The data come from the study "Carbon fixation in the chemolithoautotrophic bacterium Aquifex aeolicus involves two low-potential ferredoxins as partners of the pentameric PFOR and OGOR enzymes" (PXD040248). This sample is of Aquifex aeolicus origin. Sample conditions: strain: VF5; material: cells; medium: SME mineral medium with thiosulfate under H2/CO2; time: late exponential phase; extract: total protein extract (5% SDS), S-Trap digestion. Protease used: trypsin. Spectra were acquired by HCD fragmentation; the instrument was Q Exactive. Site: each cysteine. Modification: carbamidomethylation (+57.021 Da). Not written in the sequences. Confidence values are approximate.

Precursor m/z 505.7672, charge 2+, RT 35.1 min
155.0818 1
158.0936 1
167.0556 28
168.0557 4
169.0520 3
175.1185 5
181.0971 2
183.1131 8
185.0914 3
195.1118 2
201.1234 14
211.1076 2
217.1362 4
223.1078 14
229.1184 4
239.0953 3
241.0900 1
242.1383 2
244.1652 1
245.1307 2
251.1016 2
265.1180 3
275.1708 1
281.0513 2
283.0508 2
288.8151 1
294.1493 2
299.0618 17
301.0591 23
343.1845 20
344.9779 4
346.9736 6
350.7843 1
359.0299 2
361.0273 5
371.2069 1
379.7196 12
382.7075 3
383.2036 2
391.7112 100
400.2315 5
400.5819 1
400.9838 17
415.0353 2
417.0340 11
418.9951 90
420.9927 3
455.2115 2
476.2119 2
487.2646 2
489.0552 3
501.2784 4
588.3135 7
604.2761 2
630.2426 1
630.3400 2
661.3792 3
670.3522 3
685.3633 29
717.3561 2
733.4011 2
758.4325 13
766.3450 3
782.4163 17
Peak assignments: y1 +R = 175.12; y4 +PGA = 400.23; y5 +T = 501.28; y6 +S = 588.31; y7 +P = 685.36; y7^2 = 343.18; y8 +P = 782.42; y8^2 = 391.71; b2 +EV = 229.12; y1-NH3 = 158.09; y4-NH3 = 383.20; y5-H2O^2 = 242.14; y8-H2O^2 = 382.71; b2-H2O = 211.11; a2 = 201.12
Candidate: EVPPSTPGAR [confident]
Monoisotopic mass: 1009.5193 Da
Backbone bonds with an ion: 6 of 9
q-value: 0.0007
Source protein: Type 2 topoisomerase subunit A (gyrA, O67108)
Species: Aquifex aeolicus